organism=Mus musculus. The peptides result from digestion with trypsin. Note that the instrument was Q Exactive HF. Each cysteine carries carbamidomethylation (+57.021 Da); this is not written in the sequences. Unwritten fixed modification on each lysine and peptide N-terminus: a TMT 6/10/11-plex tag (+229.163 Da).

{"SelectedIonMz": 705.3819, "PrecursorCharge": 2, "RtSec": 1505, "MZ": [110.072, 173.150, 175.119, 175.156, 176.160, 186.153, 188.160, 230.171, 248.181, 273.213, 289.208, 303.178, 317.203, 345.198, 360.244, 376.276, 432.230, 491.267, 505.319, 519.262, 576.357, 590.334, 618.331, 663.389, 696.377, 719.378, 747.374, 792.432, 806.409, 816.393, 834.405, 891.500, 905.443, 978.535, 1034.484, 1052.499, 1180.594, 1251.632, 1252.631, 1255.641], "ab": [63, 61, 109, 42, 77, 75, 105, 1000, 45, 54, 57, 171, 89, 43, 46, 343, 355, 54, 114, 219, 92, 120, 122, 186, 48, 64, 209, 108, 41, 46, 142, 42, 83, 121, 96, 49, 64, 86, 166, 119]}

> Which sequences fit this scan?
SDSVESAEK, 99%

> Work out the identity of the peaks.
230.17 whole tag | 432.23 b2 | 376.28 y1 | 519.26 b3 | 747.37 b5 | 663.39 y4 | 834.41 b6 | 618.33 b4 | 978.54 y7 | 590.33 a4 | 505.32 y2 | 792.43 y5 | 1034.48 b8 | 576.36 y3 | 317.20 b1 | 905.44 b7 | 719.38 a5 | 289.21 a1 | 491.27 a3 | 696.38 prec-18^2+ | 816.39 b6-18 | 891.50 y6 | 806.41 a6

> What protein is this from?
Nucleoside diphosphate kinase B (Nme2, Q01768), residues 120 to 128; it is shared, with other genes numbering 1.

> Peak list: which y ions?
y1, y2, y3, y4, y5, y6 and y7.

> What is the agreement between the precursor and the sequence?
The mass error is +2.9 ppm, as the calculated m/z is 705.3798.